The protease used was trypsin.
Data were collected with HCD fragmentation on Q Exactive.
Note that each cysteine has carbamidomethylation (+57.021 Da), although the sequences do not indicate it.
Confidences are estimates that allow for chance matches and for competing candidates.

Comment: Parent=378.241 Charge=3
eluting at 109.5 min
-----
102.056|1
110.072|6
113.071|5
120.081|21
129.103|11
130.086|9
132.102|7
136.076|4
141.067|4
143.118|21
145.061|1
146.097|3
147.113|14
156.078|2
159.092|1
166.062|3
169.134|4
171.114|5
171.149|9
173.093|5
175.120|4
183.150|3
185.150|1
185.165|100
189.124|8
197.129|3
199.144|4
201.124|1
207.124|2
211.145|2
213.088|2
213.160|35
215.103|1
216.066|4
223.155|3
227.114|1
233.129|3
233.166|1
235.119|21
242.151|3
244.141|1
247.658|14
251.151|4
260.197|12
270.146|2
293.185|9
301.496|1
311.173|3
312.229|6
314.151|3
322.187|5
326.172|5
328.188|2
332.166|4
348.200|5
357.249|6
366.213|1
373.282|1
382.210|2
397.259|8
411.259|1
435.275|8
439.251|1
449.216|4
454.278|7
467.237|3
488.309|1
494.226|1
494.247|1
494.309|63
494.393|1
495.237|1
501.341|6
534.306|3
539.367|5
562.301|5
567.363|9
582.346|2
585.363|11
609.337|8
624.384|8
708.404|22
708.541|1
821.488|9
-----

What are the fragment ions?
147.113: y1 +K, 260.197: y2 +I, 397.259: y3 +H, 494.309: y4 +P, 247.658: y4(2+), 609.337: y5 +D, 708.404: y6 +V, 821.488: y7 +I, 213.160: b2 +LV, 312.229: b3 +V, 129.103: y1-18, 130.086: y1-17, 185.165: a2, 171.149: internal VV-28, 199.144: internal VV, 207.124: internal PH-28, 213.088: internal DP, 215.103: internal VD, 223.155: internal HI-28, 235.119: internal PH, 251.151: internal HI, 328.188: internal IVD, 449.216: internal VDPH, 110.072: H immonium

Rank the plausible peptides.
LVVIVDPHIK
ID confidence: 99%
Competing matches: none

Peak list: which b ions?
b2 and b3.